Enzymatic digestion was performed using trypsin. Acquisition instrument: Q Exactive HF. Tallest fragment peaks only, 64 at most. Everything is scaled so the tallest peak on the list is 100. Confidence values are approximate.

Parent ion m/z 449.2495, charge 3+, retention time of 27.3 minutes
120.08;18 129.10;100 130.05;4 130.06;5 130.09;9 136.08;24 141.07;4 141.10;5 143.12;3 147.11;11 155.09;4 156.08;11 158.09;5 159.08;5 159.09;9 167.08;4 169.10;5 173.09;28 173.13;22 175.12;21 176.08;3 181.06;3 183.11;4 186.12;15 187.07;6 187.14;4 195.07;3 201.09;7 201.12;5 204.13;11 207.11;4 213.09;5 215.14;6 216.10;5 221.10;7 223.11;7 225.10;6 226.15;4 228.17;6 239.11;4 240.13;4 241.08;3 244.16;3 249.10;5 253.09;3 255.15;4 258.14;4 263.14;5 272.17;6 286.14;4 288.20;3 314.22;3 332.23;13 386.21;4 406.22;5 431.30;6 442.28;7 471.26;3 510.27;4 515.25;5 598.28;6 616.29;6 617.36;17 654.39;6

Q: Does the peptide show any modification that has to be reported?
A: No, there is none to report.

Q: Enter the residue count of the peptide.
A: 13 residues.

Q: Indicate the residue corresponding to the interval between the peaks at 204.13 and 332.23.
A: Taking the difference yields 128.10, in agreement with lysine (K), residue mass 128.09.

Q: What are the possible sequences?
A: {"GKAEETLGEVKGK": "high, 99%"}

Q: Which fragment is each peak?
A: y1-18 (129.10) | b3-18^2 (120.08) | y6 (617.36) | b2 (186.12) | y3 (332.23) | y2 (204.13) | y1 (147.11) | y1-17 (130.09) | b6 (616.29) | y4 (431.30) | b6-18 (598.28) | b5 (515.25) | b2-17 (169.10) | b3-17 (240.13) | b4 (386.21) | int. GEV (286.14) | y3-18 (314.22)

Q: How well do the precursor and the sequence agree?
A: Against the calculated m/z of 449.2489, the error is +1.3 ppm.

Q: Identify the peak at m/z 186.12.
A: mz=186.12; ion=b2; description=the first 2 residues (GK), charge 1+

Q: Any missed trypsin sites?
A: The chain stayed uncut after K2 and K11, which makes 2.